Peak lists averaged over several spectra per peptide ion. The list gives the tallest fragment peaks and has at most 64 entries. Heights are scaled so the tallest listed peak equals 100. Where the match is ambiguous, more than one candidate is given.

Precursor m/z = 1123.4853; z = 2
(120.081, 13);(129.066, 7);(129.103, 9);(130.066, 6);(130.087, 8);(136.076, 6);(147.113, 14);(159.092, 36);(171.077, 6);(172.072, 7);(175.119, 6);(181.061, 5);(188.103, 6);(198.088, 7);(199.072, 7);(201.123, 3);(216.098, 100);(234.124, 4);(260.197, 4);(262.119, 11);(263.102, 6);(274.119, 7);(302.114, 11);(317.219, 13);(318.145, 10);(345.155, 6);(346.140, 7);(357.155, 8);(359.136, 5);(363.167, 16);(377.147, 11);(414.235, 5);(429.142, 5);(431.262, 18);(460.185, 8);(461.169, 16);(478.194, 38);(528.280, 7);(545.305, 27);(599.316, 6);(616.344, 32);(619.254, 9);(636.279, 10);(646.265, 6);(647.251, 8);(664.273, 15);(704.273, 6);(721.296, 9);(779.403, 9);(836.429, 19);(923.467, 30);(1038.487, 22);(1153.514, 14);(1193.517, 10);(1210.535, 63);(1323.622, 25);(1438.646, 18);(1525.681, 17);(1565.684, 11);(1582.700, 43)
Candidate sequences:
* TNFDWGSDLGDDSGYANNGIK - 0.99
Modifications: none | Intensity explained: 93% | Bond coverage: 19 of 20 | Stretches of unproven order: T1-N2
Fragment matches: F immonium (120.081), y1-18 (129.103), y1-17 (130.087), Y immonium (136.076), y1 (147.113), W immonium (159.092), internal NG (172.072), a2 (188.103), b2-18 (198.088), b2-17 (199.072), b2 (216.098), internal NF-28 (234.124), y2 (260.197), internal NF (262.119), internal FD (263.102), internal DW-28 (274.119), internal DW (302.114), y3 (317.219), b3-18 (345.155), b3-17 (346.140), internal ANNG (357.155), internal DWG (359.136), b3 (363.167), internal NFD (377.147), y4-17 (414.235), y4 (431.262), b4-18 (460.185), b4-17 (461.169), b4 (478.194), y5-17 (528.280), y5 (545.305), y6-17 (599.316), y6 (616.344), a5 (636.279), b5-18 (646.265), b5-17 (647.251), b5 (664.273), b6-17 (704.273), b6 (721.296), y7 (779.403), y8 (836.429), y9 (923.467), y10 (1038.487), y11 (1153.514), y12-17 (1193.517), y12 (1210.535), y13 (1323.622), y14 (1438.646), y15 (1525.681), y16-17 (1565.684), y16 (1582.700)

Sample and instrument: Species sampled: Escherichia coli. The fragmentation method was HCD.